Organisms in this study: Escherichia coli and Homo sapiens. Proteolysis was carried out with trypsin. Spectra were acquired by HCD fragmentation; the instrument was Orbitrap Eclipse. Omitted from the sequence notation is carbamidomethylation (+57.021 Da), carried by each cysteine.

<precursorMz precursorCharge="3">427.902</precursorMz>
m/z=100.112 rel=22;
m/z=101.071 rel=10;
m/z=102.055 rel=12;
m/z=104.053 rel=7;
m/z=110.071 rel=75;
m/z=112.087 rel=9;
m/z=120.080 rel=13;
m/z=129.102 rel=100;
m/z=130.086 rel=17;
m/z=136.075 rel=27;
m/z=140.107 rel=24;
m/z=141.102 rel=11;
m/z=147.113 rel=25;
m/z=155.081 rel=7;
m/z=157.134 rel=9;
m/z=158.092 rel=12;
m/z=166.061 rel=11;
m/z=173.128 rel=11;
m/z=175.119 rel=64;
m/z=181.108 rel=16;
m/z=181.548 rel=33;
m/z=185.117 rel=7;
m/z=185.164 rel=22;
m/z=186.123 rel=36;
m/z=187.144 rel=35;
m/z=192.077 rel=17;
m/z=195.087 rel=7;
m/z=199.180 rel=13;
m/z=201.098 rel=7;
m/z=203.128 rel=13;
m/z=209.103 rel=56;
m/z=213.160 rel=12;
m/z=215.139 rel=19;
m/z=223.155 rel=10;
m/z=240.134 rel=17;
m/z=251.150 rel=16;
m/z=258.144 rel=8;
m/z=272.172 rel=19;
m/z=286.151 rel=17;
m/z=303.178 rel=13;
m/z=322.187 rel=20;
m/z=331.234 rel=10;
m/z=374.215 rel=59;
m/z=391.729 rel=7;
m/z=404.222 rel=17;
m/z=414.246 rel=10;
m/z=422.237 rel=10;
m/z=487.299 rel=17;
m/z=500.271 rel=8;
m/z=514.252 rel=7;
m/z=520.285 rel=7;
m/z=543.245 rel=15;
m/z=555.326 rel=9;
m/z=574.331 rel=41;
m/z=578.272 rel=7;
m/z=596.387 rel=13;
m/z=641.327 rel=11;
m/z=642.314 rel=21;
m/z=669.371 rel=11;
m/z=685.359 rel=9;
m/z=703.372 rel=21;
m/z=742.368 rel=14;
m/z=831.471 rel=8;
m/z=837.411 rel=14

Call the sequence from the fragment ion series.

Precursor: m/z 427.902; charge: 3+; neutral mass: 1280.684 Da.

y-ion series, C-terminus onward, starting at 19.018 (water plus a proton):
y1 175.119: +156.101 = R
y2 303.178: +128.059 = Q
y3 374.215: +71.037 = A
y4 487.299: +113.084 = L/I
y5 574.331: +87.032 = S
y6 703.372: +129.041 = E
y7 831.471: +128.099 = K
Last y -> MH+ (whole peptide): 450.22 = a stretch of undetermined residues

Reading from the N-terminal end, the b series starts at a proton (1.007):
b2 209.103: +208.096 = a gap that may be A + H (this step gives no order)
b3 322.187: +113.084 = L/I

Between the cleavages of b 322.187 and y 831.471, by the precursor mass: 129.04 = E

So far the sequence reads <gap 208.096>LEKESLAQR, with masses in place of the unread parts. Any L could be I.

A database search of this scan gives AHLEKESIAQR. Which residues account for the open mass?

Gap 208.096 -> AH (208.096)
Its calculated mass is 1280.684 Da, and the precursor gives 1280.684.

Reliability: secure, 99%
Ions assigned: imm. Q (101.071), imm. E (102.055), imm. H (110.071), imm. R-NH3 (112.087), y1-NH3 (158.092), y1 (175.119), a2 (181.108), b2 (209.103), y2-NH3 (286.151), y2 (303.178), b3 (322.187), y3 (374.215), y10+++ (404.222), y4 (487.299), int LEKE (500.271), y5 (574.331), y6-H2O (685.359), y6 (703.372), y7 (831.471)